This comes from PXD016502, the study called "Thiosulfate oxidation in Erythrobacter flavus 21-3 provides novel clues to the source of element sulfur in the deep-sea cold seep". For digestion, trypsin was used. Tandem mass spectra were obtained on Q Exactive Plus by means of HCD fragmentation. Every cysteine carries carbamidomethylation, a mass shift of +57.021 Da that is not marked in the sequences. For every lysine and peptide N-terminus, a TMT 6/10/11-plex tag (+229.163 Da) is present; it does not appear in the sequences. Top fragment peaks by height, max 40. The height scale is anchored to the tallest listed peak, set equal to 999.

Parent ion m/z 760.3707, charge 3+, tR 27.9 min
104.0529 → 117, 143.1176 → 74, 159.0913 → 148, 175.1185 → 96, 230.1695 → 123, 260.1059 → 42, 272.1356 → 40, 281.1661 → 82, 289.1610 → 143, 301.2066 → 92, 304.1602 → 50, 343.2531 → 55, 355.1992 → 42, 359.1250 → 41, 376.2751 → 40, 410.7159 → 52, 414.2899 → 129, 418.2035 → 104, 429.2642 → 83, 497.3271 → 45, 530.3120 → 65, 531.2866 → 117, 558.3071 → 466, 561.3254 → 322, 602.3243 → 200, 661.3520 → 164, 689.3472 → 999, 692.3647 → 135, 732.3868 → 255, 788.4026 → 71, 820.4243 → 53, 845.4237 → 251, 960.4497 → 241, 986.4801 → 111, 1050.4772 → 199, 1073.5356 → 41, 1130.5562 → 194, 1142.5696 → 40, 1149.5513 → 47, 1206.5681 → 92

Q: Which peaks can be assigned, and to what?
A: 175.1185 -> y1, 289.1610 -> y2, 418.2035 -> y3, 531.2866 -> y4, 602.3243 -> y5, 788.4026 -> y6, 845.4237 -> y7, 960.4497 -> y8, 1073.5356 -> y9, 1130.5562 -> y10, 343.2531 -> b1, 414.2899 -> b2, 561.3254 -> b3, 692.3647 -> b4, 820.4243 -> b5, 1050.4772 -> b7, 1149.5513 -> b8, 1206.5681 -> b9, 272.1356 -> y2-NH3, 497.3271 -> b3-CH4SO, 986.4801 -> b7-CH4SO, 1142.5696 -> b9-CH4SO, 260.1059 -> MQ internal, 104.0529 -> Imm-M, 159.0913 -> Imm-W, 230.1695 -> tag ion

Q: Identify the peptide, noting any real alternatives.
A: LAM[Oxidation]MQDDVGIDGWAIENR (0.99)

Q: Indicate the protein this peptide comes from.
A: propionyl-CoA carboxylase (D0Y83_09495, A0A5P6NBS2), residues 325 to 342.

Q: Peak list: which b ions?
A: b1, b2, b3, b4, b5, b7, b8 and b9.

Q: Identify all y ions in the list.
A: y1, y2, y3, y4, y5, y6, y7, y8, y9 and y10.